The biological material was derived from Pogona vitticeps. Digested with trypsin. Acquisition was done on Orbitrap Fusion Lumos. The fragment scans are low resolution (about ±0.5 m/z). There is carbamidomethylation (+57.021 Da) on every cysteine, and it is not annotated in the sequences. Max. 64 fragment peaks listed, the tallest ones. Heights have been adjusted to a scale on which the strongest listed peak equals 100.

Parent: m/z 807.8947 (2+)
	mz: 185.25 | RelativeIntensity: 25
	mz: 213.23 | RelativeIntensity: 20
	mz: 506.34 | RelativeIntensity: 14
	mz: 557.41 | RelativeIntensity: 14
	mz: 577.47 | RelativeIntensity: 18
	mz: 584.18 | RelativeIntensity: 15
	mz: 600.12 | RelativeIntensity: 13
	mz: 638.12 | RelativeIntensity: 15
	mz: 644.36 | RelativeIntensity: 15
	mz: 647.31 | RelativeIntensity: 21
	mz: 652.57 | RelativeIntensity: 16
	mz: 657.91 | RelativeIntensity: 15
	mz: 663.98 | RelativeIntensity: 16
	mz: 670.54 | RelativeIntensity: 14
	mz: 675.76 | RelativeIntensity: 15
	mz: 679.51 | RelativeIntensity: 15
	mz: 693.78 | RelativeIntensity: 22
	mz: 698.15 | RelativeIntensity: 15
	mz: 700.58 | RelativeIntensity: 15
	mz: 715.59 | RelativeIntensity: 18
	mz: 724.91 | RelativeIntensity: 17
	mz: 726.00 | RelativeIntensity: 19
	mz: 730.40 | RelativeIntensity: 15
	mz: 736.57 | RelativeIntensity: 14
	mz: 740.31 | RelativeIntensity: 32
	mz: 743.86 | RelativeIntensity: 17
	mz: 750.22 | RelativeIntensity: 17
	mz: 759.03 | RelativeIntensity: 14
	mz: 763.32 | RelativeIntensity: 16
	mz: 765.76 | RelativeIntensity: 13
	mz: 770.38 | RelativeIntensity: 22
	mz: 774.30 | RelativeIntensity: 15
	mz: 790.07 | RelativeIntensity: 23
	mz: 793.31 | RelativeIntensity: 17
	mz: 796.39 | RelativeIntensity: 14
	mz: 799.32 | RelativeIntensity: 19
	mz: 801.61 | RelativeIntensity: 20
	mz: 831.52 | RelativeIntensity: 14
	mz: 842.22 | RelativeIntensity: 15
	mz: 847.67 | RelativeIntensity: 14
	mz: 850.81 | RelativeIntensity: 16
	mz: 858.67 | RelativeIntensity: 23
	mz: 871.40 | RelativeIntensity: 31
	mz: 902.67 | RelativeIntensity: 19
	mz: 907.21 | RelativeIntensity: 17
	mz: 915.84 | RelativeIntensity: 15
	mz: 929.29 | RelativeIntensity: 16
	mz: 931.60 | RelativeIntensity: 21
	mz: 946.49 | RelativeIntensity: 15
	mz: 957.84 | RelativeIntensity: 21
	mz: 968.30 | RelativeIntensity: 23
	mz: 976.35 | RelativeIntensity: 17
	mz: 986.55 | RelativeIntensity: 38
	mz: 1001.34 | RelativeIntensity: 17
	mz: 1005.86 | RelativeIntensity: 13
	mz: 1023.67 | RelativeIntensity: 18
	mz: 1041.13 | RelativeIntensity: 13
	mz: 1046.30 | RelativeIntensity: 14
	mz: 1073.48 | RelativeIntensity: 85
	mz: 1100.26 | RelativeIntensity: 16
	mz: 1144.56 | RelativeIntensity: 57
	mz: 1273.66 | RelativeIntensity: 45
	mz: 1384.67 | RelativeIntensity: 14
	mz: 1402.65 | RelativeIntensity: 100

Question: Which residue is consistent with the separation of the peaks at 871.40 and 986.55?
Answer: The match is aspartate (D): gap 115.15, residue mass 115.03.

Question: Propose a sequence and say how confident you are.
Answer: VIEEASDMYAFIAR, probability 0.99

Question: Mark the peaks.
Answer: {"1402.65": "y(12)+", "1073.48": "y(9)+", "1144.56": "y(10)+", "1273.66": "y(11)+", "986.55": "y(8)+", "740.31": "y(6)+", "871.40": "y(7)+", "185.25": "a(2)+", "213.23": "b(2)+", "577.47": "y(5)+", "1384.67": "y(12)-H2O+", "506.34": "y(4)+"}

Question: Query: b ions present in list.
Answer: b2.

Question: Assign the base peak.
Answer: You are looking at y(12)+ at m/z 1402.65, which corresponds to the last 12 residues (EEASDMYAFIAR), charge 1+.

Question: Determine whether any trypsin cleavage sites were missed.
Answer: Zero missed sites.